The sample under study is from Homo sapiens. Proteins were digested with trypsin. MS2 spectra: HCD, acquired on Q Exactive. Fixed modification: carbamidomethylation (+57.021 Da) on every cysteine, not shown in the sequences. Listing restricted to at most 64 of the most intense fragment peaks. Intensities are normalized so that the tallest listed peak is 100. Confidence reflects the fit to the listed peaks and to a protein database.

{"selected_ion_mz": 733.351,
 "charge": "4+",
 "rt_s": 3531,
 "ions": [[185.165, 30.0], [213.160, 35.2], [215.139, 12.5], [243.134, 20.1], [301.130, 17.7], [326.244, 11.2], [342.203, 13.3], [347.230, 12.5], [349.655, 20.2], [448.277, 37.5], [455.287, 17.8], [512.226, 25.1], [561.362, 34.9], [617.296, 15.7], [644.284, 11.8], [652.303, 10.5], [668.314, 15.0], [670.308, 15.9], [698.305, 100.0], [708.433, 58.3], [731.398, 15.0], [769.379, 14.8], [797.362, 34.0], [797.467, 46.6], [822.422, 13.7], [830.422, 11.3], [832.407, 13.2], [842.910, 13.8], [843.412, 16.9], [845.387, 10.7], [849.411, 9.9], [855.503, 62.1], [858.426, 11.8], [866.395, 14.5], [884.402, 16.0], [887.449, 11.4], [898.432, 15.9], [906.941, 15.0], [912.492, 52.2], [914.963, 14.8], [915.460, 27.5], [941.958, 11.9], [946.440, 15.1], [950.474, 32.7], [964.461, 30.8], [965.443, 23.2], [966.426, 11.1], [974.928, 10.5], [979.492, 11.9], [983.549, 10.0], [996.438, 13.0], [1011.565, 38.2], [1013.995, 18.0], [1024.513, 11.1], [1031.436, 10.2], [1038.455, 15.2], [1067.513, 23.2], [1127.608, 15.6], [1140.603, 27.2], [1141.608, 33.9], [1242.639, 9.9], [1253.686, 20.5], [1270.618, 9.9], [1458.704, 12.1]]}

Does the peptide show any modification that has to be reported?
Yes (oxidation on M9 and deamidation on N17).

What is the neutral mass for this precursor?
From (m/z − 1.00728) × 4 we get 2929.375 Da.

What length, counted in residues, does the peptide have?
The peptide is 27 residues long.

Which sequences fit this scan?
HYGPGWVSM[Oxidation]ANAGKDTN[Deamidated]GSQFFITTVK (prob. 98%)

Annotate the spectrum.
IT internal at 215.14 | b(2) at 301.13 | y(3) at 347.23 | b(6)++ at 349.66 | y(4) at 448.28 | b(5) at 512.23 | y(5) at 561.36 | b(12)++ at 644.28 | a(6) at 670.31 | b(6) at 698.31 | y(6) at 708.43 | a(7) at 769.38 | b(7) at 797.36 | y(15)++ at 822.42 | y(16)-NH3++ at 849.41 | y(7) at 855.50 | y(24)+++ at 858.43 | b(8)-H2O at 866.40 | b(8) at 884.40 | y(17)++ at 914.96 | y(17)++ iso1 at 915.46 | y(18)-NH3++ at 941.96 | y(18)++ at 950.47 | y(8) at 983.55 | b(9) at 1031.44 | b(20)++ at 1038.46 | y(20)++ at 1067.51 | y(10) at 1127.61 | y(11) at 1242.64 | y(13) at 1458.70

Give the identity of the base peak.
At m/z 698.305 the ion is b(6), which denotes the first 6 residues (HYGPGW), charge 1+.

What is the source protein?
Peptidyl-prolyl cis-trans isomerase B (PPIB, P23284), residues 132 to 158.